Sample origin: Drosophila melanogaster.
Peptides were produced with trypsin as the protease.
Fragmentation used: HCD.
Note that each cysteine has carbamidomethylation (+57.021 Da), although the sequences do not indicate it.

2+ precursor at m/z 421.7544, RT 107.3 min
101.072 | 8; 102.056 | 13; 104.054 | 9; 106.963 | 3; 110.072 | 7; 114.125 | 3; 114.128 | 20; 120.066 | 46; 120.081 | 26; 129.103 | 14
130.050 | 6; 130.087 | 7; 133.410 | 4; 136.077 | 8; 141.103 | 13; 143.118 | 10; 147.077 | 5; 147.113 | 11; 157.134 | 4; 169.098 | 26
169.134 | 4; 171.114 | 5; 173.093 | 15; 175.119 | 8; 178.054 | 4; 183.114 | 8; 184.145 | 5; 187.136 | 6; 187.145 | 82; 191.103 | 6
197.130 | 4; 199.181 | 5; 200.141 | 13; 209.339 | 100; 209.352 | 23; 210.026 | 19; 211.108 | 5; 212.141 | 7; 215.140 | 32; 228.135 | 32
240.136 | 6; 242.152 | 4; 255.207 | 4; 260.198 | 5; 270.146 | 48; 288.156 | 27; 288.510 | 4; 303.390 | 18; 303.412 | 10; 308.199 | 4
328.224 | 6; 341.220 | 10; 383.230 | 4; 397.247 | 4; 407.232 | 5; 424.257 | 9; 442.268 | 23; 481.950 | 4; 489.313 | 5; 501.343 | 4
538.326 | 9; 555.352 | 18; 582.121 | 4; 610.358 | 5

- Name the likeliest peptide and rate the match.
  TLLNIPAT
Match confidence: secure
Alternative assignments: -

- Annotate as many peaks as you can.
  102.056 = y1-H2O, 120.066 = y1, 141.103 = int. PA-CO, 169.098 = int. PA, 173.093 = y2-H2O, 187.145 = a2, 191.103 = y2, 197.130 = b2-H2O, 200.141 = int. LN-CO, 215.140 = b2, 228.135 = int. LN, 270.146 = y3-H2O, 288.156 = y3, 328.224 = b3, 341.220 = int. LLN, 383.230 = y4-H2O, 424.257 = b4-H2O, 442.268 = b4, 538.326 = b5-NH3, 555.352 = b5, 610.358 = y6-H2O

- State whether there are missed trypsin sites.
  None were missed.

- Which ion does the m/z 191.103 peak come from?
  m/z 191.103 is labelled y2, which refers to the last 2 residues (AT), charge 1+.

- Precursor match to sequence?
  +3.9 ppm, based on a calculated m/z of 421.7527.

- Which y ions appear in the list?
  y1, y2 and y3.